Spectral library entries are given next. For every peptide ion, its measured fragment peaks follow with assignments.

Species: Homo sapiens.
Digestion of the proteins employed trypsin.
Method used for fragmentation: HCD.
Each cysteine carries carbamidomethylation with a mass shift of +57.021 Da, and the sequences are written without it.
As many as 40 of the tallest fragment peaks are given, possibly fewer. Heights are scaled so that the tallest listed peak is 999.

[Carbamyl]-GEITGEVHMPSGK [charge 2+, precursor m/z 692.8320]
101.035 293 b1, 102.055 202 imm. E, 110.072 180 imm. H, 120.081 132
129.102 198 y1-H2O, 130.086 134 y1-NH3, 147.113 199 y1, 169.134 218
172.072 175, 187.071 206 int. GE, 204.134 150 y2, 215.139 171 int. IT
217.137 128, 230.077 720 b2, 271.140 112, 291.166 128 y3
315.166 359 a3, 343.161 435 b3, 370.208 106 y4-H2O, 388.219 999 y4
401.201 102 int. EITG, 444.208 243 b4, 471.229 140 y9++, 483.221 118 b5-H2O
519.260 364 y5, 521.753 315 y10++, 524.245 110, 554.238 227
569.304 326, 578.298 205 y11++, 630.267 113 b6, 655.286 421
656.316 381 y6, 671.328 122, 755.384 231 y7, 866.400 215 b8
941.449 631 y9, 1017.498 102, 1042.497 831 y10, 1112.576 163
Reliability: 99%

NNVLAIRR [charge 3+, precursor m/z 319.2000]
112.088 53 imm. R-NH3, 152.072 52, 157.134 81, 167.046 53
175.120 272 y1, 184.073 70, 185.166 45, 186.125 66
195.041 45, 212.068 51 b2-NH3, 222.657 75 y3++, 224.105 192
229.094 68 b2, 249.089 69, 252.099 50, 258.176 999 y4++
265.156 58, 266.114 121, 269.506 52, 269.834 425
284.513 76, 288.171 47, 292.177 63, 314.195 58 y2-NH3
314.718 883 y5++, 337.189 71, 359.242 46, 364.253 373 y6++
369.246 118, 404.248 73, 412.763 139 y7-NH3++, 417.745 37
421.275 160 y7++, 426.267 28, 427.279 95 y3-NH3, 472.326 29
498.317 161 y4-NH3, 515.343 113 y4, 611.405 86 y5-NH3, 628.424 45 y5
Reliability: 99%